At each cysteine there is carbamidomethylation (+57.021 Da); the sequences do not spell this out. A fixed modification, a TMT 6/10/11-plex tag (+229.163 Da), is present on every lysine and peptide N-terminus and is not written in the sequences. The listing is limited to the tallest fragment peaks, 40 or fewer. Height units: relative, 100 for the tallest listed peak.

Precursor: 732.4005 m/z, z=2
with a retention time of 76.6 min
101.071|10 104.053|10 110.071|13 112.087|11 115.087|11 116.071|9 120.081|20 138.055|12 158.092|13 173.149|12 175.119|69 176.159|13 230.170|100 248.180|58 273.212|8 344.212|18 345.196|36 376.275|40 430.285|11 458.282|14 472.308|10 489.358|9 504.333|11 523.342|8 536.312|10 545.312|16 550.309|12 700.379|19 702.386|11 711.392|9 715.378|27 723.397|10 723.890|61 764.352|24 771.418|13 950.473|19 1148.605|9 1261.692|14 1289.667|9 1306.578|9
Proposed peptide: QRPEMGTFLR 90%
Mods: only the fixed ones
Chemical formula: C61[13C]4H107N18[15N]O17S
Precursor mass error: -3.6 ppm
Bonds covered: 3 of 9
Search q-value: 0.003
Protein match: Transmembrane protein 245 (Tmem245, B1AZA5)
Position in protein: 335-344
Taxon: Mus musculus
Precursor neutral mass: 1462.786 Da
Labelled peaks: y1 at 175.12; y4 at 536.31; y8 at 950.47; b9 at 1289.67; y1-NH3 at 158.09; a9 at 1261.69; p-H2O^2 at 723.40; p-NH3^2 at 723.89; Imm-Q at 101.07; Imm-M at 104.05; Imm-R-NH3 at 112.09; Imm-F at 120.08; intact tag at 230.17

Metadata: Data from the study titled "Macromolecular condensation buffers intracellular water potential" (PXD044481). Sample origin: Mus musculus. Sample conditions: material: primary lung fibroblasts; tmt channels: control, hypoosmotic, hyperosmotic, low temperature, high temperature (duplicates) mixed in one run. Proteins were subjected to digestion with trypsin. Precursors were fragmented using HCD; instrument: Q Exactive.